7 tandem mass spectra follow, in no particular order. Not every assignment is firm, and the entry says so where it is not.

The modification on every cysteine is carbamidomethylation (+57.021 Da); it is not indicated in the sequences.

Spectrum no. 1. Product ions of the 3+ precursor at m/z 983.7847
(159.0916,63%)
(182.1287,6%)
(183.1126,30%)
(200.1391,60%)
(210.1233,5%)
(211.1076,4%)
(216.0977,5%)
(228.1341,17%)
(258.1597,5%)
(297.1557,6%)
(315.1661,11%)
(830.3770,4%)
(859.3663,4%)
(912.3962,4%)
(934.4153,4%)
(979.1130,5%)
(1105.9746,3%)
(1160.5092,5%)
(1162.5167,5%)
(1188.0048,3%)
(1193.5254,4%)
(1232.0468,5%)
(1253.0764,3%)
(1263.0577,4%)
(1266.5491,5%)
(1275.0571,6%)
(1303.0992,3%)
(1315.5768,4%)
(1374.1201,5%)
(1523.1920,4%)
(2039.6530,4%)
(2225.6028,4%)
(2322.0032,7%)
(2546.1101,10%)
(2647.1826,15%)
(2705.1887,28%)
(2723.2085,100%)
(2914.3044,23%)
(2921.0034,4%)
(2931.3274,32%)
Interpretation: none found

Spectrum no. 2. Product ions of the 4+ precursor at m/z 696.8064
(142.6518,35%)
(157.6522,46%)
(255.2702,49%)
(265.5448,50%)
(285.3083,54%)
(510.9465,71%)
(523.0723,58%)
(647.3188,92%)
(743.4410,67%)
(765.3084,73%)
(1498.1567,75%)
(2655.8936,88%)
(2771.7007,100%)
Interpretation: QETAAVCGETDEEAGESGGEGIFRER
Confidence: about even, 60%
Not ruled out: other (about even, 40%)
Peak assignments:
y12++	647.32

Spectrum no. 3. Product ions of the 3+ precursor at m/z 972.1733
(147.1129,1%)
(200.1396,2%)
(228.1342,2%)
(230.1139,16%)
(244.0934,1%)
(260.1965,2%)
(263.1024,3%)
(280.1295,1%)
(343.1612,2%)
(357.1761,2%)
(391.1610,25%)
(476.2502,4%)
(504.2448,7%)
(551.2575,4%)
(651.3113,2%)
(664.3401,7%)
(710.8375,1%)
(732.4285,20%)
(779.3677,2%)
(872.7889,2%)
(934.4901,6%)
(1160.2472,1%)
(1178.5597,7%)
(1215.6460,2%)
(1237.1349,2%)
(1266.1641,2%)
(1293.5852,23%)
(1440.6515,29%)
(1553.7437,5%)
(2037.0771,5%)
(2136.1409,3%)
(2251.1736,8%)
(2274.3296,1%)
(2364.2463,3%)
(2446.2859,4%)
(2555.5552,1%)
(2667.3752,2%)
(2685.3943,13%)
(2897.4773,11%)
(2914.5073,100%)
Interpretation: no peptide assigned

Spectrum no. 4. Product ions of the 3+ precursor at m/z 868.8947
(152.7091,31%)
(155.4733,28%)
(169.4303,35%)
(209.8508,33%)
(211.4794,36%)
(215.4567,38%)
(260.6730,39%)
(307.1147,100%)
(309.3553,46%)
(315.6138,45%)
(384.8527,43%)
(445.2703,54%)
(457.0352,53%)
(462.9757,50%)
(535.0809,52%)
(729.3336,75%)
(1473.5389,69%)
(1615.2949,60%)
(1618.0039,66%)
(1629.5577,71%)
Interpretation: no peptide assigned

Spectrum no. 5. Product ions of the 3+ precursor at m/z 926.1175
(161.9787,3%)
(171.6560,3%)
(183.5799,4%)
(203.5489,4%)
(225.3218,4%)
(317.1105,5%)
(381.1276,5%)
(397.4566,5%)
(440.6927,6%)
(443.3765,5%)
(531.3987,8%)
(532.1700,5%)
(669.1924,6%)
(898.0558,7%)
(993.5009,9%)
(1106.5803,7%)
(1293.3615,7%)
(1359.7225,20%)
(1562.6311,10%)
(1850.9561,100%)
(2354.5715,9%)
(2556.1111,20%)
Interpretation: no reliable match

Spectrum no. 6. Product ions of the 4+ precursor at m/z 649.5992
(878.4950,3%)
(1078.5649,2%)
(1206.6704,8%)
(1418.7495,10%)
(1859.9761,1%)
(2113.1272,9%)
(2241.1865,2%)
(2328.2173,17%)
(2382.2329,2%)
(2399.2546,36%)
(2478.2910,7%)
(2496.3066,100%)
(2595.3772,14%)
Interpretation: VPASQPRPESKPDSQIPPQRPQR
Confidence: highly likely, 90%
PTMs: none
Peak assignments:
y7+	878.50
y10+	1206.67
y12+	1418.75
y16+	1859.98
y18+	2113.13
y19+	2241.19
y20+	2328.22
y21-NH3+	2382.23
y21+	2399.25
y22-H2O+	2478.29
y22+	2496.31
prec+	2595.38

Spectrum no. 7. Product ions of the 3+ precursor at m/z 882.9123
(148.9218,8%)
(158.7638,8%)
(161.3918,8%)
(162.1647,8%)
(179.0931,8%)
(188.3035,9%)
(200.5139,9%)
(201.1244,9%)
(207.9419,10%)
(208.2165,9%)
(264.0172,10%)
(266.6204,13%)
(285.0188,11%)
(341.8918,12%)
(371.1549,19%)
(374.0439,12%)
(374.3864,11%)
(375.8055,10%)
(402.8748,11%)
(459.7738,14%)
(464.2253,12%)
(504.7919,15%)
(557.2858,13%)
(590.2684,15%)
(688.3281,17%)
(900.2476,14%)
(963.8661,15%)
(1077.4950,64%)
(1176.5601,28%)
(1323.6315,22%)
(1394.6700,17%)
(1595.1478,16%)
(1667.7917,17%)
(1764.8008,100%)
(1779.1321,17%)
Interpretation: unassigned

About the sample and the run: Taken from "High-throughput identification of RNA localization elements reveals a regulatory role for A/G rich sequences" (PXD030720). This sample is of Mus musculus origin. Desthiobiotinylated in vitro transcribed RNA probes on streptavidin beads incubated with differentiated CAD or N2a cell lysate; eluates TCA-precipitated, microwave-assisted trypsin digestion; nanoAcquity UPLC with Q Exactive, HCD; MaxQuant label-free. Protease for the digest: trypsin. Mass spectrometer used: Q Exactive HF. Where isotope peaks gave a fragment's charge, it was converted to its singly charged m/z.